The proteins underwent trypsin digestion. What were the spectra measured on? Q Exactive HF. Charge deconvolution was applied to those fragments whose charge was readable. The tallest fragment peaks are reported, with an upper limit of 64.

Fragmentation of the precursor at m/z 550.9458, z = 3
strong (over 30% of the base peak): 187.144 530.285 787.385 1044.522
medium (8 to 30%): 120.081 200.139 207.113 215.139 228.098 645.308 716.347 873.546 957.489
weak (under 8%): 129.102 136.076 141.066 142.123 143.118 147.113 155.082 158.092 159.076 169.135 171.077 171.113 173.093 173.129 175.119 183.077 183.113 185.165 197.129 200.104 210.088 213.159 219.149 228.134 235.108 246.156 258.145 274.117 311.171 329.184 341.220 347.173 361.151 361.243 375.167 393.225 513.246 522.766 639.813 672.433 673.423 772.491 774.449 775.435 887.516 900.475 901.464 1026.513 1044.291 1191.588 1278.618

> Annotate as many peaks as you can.
120.081: imm(F), 141.066: internal GT-H2O, 143.118: internal IG-CO, 158.092: y1-NH3, 159.076: internal GT, 171.113: internal IG, 175.119: y1, 187.144: a2, 197.129: b2-H2O, 207.113: internal SF-CO, 215.139: b2, 235.108: internal SF, 246.156: y2, 258.145: internal SGL, 329.184: internal SGLA, 393.225: y3, 522.766: y10 2+, 530.285: y4, 639.813: y12 2+, 645.308: y5, 716.347: y6, 787.385: y7, 900.475: y8, 957.489: y9, 1026.513: y10-H2O, 1044.522: y10, 1191.588: y11, 1278.618: y12

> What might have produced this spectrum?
{"TIGTSFSGLAADHFAR": 0.99}

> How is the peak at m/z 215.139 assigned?
For m/z 215.139, the assignment is b2: the first 2 residues (TI), charge 1+.

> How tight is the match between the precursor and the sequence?
Calc. m/z 550.9460, error -0.4 ppm.

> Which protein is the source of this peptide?
ATP phosphoribosyltransferase (BJF96_g2253, A0AA44WNJ2), residues 155 to 170; it is shared, with other genes numbering 1.

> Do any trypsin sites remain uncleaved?
Zero.